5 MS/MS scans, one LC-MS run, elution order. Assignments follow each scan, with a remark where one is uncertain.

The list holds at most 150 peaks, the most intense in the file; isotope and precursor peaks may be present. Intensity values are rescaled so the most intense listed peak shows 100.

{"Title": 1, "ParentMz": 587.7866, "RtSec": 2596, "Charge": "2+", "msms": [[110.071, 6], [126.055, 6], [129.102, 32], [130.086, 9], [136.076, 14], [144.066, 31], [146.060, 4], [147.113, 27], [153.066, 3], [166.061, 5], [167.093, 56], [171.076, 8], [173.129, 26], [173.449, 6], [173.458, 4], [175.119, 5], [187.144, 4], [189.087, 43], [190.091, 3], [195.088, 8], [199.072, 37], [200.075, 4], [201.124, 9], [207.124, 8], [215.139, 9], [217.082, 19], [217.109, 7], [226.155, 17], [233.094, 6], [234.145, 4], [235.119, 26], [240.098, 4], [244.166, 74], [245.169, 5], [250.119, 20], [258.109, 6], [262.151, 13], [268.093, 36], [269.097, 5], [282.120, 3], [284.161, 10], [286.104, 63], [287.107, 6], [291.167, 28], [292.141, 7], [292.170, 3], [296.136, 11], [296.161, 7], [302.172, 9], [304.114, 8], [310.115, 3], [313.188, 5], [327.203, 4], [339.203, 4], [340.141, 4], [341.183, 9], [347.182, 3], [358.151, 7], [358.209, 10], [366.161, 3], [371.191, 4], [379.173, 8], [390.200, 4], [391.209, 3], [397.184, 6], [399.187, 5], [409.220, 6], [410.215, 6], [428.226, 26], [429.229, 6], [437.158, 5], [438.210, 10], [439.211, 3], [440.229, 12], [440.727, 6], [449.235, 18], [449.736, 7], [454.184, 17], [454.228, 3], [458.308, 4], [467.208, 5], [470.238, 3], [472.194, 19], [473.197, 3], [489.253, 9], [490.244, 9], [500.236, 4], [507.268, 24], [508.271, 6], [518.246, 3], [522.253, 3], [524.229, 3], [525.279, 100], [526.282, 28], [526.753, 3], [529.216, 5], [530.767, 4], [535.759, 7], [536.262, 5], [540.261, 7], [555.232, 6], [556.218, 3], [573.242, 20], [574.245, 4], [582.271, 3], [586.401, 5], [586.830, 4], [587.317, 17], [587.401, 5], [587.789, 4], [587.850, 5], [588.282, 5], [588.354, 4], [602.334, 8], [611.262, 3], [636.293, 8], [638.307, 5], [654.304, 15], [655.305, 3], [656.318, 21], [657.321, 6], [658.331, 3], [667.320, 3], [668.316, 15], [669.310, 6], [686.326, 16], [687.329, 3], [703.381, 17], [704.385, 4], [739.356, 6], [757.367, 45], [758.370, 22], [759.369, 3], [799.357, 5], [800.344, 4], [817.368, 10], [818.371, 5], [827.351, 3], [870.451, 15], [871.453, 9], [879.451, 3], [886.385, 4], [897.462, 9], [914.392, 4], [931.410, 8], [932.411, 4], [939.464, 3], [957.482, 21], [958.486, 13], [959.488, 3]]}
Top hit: NYH(cam)TLMNPK
Confidence: 90%
Peak annotations: 147.113 y1 +K; 244.166 y2 +P; 358.209 y3 +N; 489.253 y4 +M; 602.334 y5 +L; 703.381 y6 +T; 897.462 y7 +H(cam); 449.235 y7^2; 530.767 y8^2 +Y; 472.194 b3 +NYH(cam); 573.242 b4 +T; 686.326 b5 +L; 817.368 b6 +M; 931.410 b7 +N; 129.102 y1-18; 130.086 y1-17; 226.155 y2-18; 341.183 y3-17; 879.451 y7-18; 440.229 y7-18^2; 522.253 y8-17^2; 454.184 b3-18; 555.232 b4-18; 556.218 b4-17; 668.316 b5-18; 799.357 b6-18; 800.344 b6-17; 914.392 b7-17; 250.119 a2; 658.331 a5; 587.789 parent^2; 391.209 internal H(cam)TL-18; 409.220 internal H(cam)TL; 540.261 internal H(cam)TLM; 110.071 imm(H); 136.076 imm(Y); 245.169 y2 13C; 440.727 y7-18^2 13C; 449.736 y7^2 13C; 473.197 b3 13C; 574.245 b4 13C; 687.329 b5 13C; 704.385 y6 13C; 818.371 b6 13C; 932.411 b7 13C

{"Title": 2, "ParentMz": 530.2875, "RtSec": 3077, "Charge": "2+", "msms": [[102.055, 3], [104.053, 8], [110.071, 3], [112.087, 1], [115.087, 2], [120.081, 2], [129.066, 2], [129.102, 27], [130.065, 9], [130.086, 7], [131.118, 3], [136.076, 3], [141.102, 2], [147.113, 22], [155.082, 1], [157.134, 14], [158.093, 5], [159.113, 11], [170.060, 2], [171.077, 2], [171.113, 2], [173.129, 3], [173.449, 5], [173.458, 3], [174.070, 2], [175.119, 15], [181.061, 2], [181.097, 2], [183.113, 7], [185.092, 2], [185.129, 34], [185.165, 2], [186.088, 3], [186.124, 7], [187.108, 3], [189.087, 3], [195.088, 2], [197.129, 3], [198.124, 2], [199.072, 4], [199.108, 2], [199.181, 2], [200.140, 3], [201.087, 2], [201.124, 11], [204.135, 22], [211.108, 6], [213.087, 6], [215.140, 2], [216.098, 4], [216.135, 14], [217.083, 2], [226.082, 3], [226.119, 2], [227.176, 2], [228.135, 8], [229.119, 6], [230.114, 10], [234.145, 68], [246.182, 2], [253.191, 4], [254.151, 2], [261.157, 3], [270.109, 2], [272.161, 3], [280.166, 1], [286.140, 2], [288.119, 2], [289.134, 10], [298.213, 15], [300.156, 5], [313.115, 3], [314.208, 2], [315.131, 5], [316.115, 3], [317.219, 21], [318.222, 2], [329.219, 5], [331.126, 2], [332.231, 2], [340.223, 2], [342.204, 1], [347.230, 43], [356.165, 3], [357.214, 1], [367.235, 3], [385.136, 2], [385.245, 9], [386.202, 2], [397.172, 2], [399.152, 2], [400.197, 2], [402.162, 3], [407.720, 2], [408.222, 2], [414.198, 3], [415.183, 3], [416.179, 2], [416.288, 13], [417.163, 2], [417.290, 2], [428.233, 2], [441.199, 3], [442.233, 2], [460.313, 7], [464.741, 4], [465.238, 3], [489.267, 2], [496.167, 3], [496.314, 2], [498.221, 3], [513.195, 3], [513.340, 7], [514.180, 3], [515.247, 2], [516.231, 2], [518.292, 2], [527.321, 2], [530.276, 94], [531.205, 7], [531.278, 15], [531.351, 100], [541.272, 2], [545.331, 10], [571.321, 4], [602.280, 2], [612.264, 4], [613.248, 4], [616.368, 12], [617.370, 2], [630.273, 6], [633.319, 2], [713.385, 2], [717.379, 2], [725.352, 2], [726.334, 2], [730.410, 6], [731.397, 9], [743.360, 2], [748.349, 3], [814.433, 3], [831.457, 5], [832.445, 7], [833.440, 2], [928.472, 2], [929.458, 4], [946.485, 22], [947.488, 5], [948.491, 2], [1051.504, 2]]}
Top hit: INTN(deam)AEVLGK
Confidence: 75%
Also possible: IN(deam)TNAEVLGK 25%
The site of the modification is ambiguous.
Peak annotations (first sequence): 147.113 y1 +K; 204.135 y2 +G; 317.219 y3 +L; 416.288 y4 +V; 545.331 y5 +E; 616.368 y6 +A; 731.397 y7 +N(deam); 832.445 y8 +T; 946.485 y9 +N; 228.135 b2 +IN; 515.247 b5 +TN(deam)A; 743.360 b7 +EV; 129.102 y1-18; 130.086 y1-17; 186.124 y2-18; 187.108 y2-17; 527.321 y5-18; 713.385 y7-18; 814.433 y8-18; 407.720 y8-18^2; 928.472 y9-18; 929.458 y9-17; 464.741 y9-18^2; 211.108 b2-17; 498.221 b5-17; 725.352 b7-18; 726.334 b7-17; 200.140 a2; 270.109 internal TN(deam)A-18; 288.119 internal TN(deam)A; 300.156 internal AEV; 313.115 internal NTN(deam)-18; 316.115 internal N(deam)AE; 331.126 internal NTN(deam); 342.204 internal EVL; 402.162 internal NTN(deam)A; 415.183 internal N(deam)AEV; 417.163 internal TN(deam)AE; 102.055 imm(E); 318.222 y3 13C; 417.290 y4 13C; 617.370 y6 13C; 947.488 y9 13C; 948.491 y9 13C2

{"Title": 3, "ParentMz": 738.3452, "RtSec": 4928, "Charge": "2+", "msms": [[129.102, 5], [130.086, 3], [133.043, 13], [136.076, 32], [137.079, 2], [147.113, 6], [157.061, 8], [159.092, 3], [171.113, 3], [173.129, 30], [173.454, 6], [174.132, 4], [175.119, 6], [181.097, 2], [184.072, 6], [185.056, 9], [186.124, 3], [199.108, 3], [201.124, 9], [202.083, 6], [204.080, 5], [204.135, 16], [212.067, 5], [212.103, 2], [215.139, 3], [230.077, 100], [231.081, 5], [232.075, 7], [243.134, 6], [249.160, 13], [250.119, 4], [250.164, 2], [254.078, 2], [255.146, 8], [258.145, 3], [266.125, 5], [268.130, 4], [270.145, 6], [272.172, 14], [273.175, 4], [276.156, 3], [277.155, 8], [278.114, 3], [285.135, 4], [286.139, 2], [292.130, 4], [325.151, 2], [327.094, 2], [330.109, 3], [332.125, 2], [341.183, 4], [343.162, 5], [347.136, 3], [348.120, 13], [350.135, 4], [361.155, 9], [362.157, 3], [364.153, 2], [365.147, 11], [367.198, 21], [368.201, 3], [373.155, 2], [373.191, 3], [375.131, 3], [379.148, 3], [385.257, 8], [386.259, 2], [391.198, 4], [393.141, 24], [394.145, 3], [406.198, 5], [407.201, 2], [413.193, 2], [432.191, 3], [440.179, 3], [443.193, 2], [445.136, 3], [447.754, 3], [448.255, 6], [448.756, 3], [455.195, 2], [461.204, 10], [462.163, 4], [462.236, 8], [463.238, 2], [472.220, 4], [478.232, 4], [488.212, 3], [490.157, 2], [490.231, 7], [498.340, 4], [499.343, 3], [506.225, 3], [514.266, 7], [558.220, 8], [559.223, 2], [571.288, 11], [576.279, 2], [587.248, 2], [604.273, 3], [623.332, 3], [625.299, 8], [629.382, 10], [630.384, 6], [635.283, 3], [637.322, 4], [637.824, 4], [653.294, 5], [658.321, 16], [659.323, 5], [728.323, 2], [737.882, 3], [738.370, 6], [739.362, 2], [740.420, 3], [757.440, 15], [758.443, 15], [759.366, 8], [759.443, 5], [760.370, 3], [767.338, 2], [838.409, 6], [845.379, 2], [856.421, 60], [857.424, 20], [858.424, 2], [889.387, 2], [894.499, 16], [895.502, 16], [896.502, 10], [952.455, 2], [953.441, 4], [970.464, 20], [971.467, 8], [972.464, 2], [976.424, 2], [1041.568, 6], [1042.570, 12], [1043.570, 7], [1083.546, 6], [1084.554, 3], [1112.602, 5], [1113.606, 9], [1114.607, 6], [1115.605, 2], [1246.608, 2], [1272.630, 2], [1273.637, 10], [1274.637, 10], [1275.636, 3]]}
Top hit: N(deam)NYLNPTSGFYGK
Confidence: 50%
Also possible: NN(deam)YLNPTSGFYGK 50%
The site of the modification is ambiguous.
Peak annotations (first sequence): 147.113 y1 +K; 204.135 y2 +G; 367.198 y3 +Y; 514.266 y4 +F; 571.288 y5 +G; 658.321 y6 +S; 759.366 y7 +T; 856.421 y8 +P; 970.464 y9 +N; 1083.546 y10 +L; 1246.608 y11 +Y; 230.077 b2 +N(deam)N; 393.141 b3 +Y; 506.225 b4 +L; 129.102 y1-18; 130.086 y1-17; 186.124 y2-18; 838.409 y8-18; 952.455 y9-18; 953.441 y9-17; 212.067 b2-18; 375.131 b3-18; 488.212 b4-18; 202.083 a2; 365.147 a3; 478.232 a4; 171.113 internal PT-28; 181.097 internal PT-18; 199.108 internal PT; 212.103 internal NP; 249.160 internal YL-28; 250.119 internal NY-28; 268.130 internal PTS-18; 277.155 internal YL; 278.114 internal NY; 286.139 internal PTS; 292.130 internal SGF; 343.162 internal PTSG; 391.198 internal NYL; 455.195 internal SGFY; 490.231 internal PTSGF; 653.294 internal PTSGFY; 136.076 imm(Y); 137.079 imm(Y) 13C; 231.081 b2 13C; 250.164 internal YL-28 13C; 368.201 y3 13C; 394.145 b3 13C; 659.323 y6 13C; 760.370 y7 13C; 857.424 y8 13C; 858.424 y8 13C2; 971.467 y9 13C; 972.464 y9 13C2; 1084.554 y10 13C

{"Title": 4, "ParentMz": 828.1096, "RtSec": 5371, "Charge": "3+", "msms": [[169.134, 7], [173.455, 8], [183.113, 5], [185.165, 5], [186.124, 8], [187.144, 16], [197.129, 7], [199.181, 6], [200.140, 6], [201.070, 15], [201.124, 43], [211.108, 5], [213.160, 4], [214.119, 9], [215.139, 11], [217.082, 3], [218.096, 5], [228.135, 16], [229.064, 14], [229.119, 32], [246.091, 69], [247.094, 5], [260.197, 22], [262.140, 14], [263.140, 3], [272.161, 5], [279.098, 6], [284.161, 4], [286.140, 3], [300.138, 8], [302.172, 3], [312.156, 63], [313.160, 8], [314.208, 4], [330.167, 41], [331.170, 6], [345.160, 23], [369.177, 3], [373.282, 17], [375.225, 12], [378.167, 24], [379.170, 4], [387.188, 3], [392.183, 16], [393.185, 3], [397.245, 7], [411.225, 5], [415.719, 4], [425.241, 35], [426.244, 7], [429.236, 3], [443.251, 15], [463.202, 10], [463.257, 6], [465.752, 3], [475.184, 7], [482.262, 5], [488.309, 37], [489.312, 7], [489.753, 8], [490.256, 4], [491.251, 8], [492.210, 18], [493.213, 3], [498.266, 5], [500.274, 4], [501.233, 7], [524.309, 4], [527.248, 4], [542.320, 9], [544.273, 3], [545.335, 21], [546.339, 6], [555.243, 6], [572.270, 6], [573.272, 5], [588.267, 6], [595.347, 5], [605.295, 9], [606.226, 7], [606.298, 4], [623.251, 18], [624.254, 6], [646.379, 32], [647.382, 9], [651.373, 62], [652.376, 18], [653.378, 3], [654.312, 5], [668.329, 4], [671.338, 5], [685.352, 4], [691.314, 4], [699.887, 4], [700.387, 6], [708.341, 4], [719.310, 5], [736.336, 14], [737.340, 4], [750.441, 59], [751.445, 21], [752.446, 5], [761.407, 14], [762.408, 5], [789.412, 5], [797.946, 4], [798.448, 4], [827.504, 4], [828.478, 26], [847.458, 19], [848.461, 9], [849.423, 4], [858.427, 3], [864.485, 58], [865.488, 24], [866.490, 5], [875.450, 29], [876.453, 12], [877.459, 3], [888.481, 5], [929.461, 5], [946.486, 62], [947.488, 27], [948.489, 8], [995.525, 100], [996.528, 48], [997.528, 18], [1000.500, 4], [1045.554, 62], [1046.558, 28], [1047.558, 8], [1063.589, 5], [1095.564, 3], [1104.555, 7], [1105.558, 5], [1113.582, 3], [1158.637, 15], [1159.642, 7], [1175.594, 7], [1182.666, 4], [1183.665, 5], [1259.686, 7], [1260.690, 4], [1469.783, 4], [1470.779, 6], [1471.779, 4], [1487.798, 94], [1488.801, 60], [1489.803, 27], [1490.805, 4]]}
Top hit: LNISSQHLGLLQASEVEDLREK with an M+3 precursor
Confidence: 25%
Also possible: LNISSQHLGLLQ(deam)ASEVEDLREK with an M+2 precursor 20%; LN(deam)ISSQHLGLLQASEVEDLREK with an M+2 precursor 10%
A deamidated peptide is hard to tell from a heavier isotope of the unmodified one.
Peak annotations (first sequence): 789.412 y6; 888.481 y7 +V; 1104.555 y9 +SE; 1175.594 y10 +A; 228.135 b2 +LN; 1063.589 b10; 1000.500 y8-17; 544.273 y9-17^2; 211.108 b2-17; 411.225 b4-17; 200.140 a2; 1105.558 y9 13C

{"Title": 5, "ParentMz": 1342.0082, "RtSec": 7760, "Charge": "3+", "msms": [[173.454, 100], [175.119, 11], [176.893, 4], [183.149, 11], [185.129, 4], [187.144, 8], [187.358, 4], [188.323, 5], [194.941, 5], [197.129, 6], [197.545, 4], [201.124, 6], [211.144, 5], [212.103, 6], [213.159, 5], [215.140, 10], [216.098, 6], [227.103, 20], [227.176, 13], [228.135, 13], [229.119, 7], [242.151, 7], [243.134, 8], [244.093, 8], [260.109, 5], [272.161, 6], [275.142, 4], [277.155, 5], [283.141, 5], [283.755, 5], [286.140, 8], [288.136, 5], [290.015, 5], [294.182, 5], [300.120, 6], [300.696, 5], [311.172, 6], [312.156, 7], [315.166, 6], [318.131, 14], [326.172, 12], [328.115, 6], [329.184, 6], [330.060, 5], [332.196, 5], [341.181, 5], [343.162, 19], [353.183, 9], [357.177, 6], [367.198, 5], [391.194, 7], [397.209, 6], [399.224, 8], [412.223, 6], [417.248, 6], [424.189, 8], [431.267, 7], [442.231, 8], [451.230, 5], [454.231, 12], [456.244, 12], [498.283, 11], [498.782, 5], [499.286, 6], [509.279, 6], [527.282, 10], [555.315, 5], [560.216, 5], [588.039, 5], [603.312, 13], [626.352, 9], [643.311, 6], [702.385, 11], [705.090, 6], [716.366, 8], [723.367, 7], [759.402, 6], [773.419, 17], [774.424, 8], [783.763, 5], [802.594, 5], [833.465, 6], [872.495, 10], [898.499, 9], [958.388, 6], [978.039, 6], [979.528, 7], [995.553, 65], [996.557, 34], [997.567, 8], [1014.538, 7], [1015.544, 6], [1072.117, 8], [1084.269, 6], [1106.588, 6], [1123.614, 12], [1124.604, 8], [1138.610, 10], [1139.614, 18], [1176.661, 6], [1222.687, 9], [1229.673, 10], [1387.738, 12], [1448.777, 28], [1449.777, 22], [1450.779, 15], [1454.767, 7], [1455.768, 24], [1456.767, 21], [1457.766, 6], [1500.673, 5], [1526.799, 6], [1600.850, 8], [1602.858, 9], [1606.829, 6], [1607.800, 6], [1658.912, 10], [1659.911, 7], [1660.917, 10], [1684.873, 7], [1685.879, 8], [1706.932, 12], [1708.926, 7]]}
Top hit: TLGNC(cam)FVHIDNIDYIIEEDTPIPEVQPPVVGEIER with an M+3 precursor
Confidence: 60%
Also possible: TLGN(deam)C(cam)FVHIDNIDYIIEEDTPIPEVQPPVVGEIER with an M+2 precursor 15%; TLGNC(cam)FVHIDN(deam)IDYIIEEDTPIPEVQPPVVGEIER with an M+2 precursor 15%
A deamidated peptide is hard to tell from a heavier isotope of the unmodified one.
Peak annotations (first sequence): 175.119 y1 +R; 417.248 y3 +IE; 603.312 y5 +GE; 702.385 y6 +V; 898.499 y8 +PV; 995.553 y9 +P; 498.283 y9^2; 1123.614 y10 +Q; 1222.687 y11 +V; 1448.777 y13 +PE; 1658.912 y15 +PI; 215.140 b2 +TL; 272.161 b3 +G; 1106.588 y10-17; 197.129 b2-18; 187.144 a2; 286.140 internal VGE; 294.182 internal PPV; 326.172 internal PEV; 343.162 internal IDN; 357.177 internal EVQ; 399.224 internal VGEI; 454.231 internal PEVQ; 456.244 internal IDNI; 498.782 y9^2 13C; 499.286 y9^2 13C2; 996.557 y9 13C; 997.567 y9 13C2; 1449.777 y13 13C; 1450.779 y13 13C2; 1659.911 y15 13C; 1660.917 y15 13C2

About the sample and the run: Biological source: Fusobacterium nucleatum subsp. nucleatum ATCC 23726. Gel band excision with in-gel trypsin digestion, or reduction/alkylation, acetone precipitation, Lys-C/trypsin digestion of total protein; nanoLC-MS/MS on Orbitrap Fusion ETD with EASY-nLC 1000; MaxQuant label-free quantification. Recorded for this sample: strain: ATCC 23726; material: cells; genome: NZ_CP028109.1. Digestion protease: trypsin. Which instrument and fragmentation? Orbitrap Fusion and HCD.